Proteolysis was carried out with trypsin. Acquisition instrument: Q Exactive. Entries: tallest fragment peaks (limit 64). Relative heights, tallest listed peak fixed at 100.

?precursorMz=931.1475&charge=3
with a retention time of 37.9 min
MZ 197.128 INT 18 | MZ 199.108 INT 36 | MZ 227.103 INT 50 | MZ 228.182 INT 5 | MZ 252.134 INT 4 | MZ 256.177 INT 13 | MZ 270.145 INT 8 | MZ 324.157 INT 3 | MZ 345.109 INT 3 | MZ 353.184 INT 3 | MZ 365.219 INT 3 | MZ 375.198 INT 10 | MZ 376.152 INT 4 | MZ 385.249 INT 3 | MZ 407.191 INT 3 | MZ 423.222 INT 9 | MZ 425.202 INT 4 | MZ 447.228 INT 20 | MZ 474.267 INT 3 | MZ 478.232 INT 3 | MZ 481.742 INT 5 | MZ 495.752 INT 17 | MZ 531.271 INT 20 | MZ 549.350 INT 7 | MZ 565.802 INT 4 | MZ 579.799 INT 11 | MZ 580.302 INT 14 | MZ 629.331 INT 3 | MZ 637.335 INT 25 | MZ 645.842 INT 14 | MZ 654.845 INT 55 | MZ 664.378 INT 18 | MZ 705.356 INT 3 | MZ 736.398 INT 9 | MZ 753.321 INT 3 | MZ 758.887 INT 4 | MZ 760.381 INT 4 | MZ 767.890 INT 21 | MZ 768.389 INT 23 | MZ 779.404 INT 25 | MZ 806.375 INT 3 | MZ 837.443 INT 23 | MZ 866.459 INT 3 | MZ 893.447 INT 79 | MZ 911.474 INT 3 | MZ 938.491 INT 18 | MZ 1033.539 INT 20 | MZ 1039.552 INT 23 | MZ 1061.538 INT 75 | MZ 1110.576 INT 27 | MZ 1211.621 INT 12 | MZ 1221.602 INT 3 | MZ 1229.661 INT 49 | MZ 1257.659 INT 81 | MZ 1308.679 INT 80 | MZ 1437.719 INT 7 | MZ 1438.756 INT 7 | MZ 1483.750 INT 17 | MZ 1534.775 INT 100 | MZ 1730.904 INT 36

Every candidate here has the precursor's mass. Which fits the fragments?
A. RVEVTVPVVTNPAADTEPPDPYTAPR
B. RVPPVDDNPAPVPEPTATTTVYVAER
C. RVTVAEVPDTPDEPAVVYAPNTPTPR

Final answer: B, RVPPVDDNPAPVPEPTATTTVYVAER. Tally of matched b and y ions: 2 for A, 28 for B and 2 for C.

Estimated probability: 0.99
Interpreted peaks: y14 = 1534.78, b12 = 1257.66, y12 = 1308.68, b8 = 893.45, b10 = 1061.54, y12²⁺ = 654.85, int PE = 227.10, a12 = 1229.66, int PT = 199.11, y16 = 1730.90, y10 = 1110.58, b7 = 779.40, y5 = 637.34, y7 = 837.44, y9 = 1039.55, y14²⁺ 13C = 768.39, y14²⁺ = 767.89, b8²⁺ = 447.23, a10 = 1033.54, b10²⁺ = 531.27, y8 = 938.49, int VP = 197.13, b6 = 664.38, b9²⁺ = 495.75, b14 = 1483.75, b11²⁺ 13C = 580.30, y12-H2O²⁺ = 645.84, b2 = 256.18, y11 = 1211.62, b11²⁺ = 579.80, y3 = 375.20, y6 = 736.40, int PVPE = 423.22, int PTA = 270.15, b5 = 549.35, y13 = 1437.72, a2 = 228.18, y14-H2O²⁺ = 758.89, int PTA-H2O = 252.13, int PEPT = 425.20, b12²⁺ = 629.33, int PAPV = 365.22, y4 = 474.27, int PEP = 324.16